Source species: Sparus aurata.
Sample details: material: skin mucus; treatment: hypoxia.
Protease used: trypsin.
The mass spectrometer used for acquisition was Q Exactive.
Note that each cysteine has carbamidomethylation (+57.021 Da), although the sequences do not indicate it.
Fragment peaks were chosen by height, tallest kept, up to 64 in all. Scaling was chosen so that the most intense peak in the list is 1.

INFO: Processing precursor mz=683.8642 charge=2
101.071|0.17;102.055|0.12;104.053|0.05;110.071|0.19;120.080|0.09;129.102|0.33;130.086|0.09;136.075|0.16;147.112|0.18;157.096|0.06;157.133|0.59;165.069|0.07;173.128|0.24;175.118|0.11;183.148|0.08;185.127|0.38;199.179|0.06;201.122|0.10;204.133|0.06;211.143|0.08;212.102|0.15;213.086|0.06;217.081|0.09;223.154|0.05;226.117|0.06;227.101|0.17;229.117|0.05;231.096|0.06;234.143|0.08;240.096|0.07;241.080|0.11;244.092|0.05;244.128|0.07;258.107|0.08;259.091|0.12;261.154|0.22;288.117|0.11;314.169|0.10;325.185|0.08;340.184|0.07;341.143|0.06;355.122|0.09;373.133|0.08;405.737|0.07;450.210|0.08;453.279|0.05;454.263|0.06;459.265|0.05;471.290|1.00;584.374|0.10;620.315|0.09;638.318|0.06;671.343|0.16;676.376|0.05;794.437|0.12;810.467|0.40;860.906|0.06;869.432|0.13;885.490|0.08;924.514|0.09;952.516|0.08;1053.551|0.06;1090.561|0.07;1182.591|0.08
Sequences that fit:
1) AIEENPEIPLNK 99%
Modified residues: none
Molecular formula: C60H99N15O21
Calculated mass: 1365.7140 Da
Explained intensity: 63%
Source protein: THO complex subunit 2 (THOC2, A0A671YRM5)
Neutral mass: 1365.714 Da
Order taken from the database: A1-I2, P6-E7, P9-L10
Fragment annotation:
101.071|0.17 <unknown>;102.055|0.12 <imm. E>;104.053|0.05 <unknown>;110.071|0.19 <unknown>;120.080|0.09 <unknown>;129.102|0.33 <y1-H2O>;130.086|0.09 <y1-NH3>;136.075|0.16 <unknown>;147.112|0.18 <y1>;157.096|0.06 <unknown>;157.133|0.59 <a2>;165.069|0.07 <unknown>;173.128|0.24 <unknown>;175.118|0.11 <unknown>;183.148|0.08 <IP-CO internal>;185.127|0.38 <b2>;199.179|0.06 <unknown>;201.122|0.10 <unknown>;204.133|0.06 <unknown>;211.143|0.08 <IP internal>;212.102|0.15 <NP internal>;213.086|0.06 <unknown>;217.081|0.09 <unknown>;223.154|0.05 <unknown>;226.117|0.06 <unknown>;227.101|0.17 <PE internal>;229.117|0.05 <unknown>;231.096|0.06 <EE-CO internal>;234.143|0.08 <unknown>;240.096|0.07 <unknown>;241.080|0.11 <EE-H2O internal>;244.092|0.05 <EN internal>;244.128|0.07 <y2-NH3>;258.107|0.08 <unknown>;259.091|0.12 <EE internal>;261.154|0.22 <y2>;288.117|0.11 <unknown>;314.169|0.10 <b3>;325.185|0.08 <PLN internal>;340.184|0.07 <PEI internal>;341.143|0.06 <ENP internal>;355.122|0.09 <EEN-H2O internal>;373.133|0.08 <EEN internal>;405.737|0.07 <y7^2>;450.210|0.08 <unknown>;453.279|0.05 <y4-H2O>;454.263|0.06 <y4-NH3>;459.265|0.05 <unknown>;471.290|1.00 <y4>;584.374|0.10 <y5>;620.315|0.09 <unknown>;638.318|0.06 <unknown>;671.343|0.16 <unknown>;676.376|0.05 <unknown>;794.437|0.12 <unknown>;810.467|0.40 <y7>;860.906|0.06 <unknown>;869.432|0.13 <unknown>;885.490|0.08 <unknown>;924.514|0.09 <y8>;952.516|0.08 <unknown>;1053.551|0.06 <y9>;1090.561|0.07 <unknown>;1182.591|0.08 <y10>